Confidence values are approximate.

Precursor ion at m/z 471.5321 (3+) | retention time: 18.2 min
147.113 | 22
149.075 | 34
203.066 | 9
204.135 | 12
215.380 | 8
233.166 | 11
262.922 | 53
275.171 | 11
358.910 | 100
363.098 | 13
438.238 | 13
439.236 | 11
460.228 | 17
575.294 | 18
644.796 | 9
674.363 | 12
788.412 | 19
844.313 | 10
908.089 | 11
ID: MC(cam)SDMNVHYAGK
Reliability: firm, 99%
PTMs: carbamidomethylation on C2
Calculated mass: 1411.5683 Da
Intensity explained: 35%
Bonds covered: 8 of 11
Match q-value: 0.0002
Order not shown by the fragments: M1-D4
Fragment ions:
147.11	y1
788.41	y7
575.29	y5
460.23	y8 2+
363.10	int C(cam)SD
438.24	y4
204.14	y2
674.36	y6
275.17	y3

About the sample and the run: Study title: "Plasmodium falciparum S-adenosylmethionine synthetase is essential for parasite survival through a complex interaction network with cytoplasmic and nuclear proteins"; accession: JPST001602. Sample conditions: organism: Plasmodium falciparum; strain: NF54; extract: streptavidin pull-down of biotinylated proteins; method: nanoLC-MS/MS Orbitrap Exploris 480 DDA positive mode. Proteins were digested with trypsin. Fragmentation used: HCD.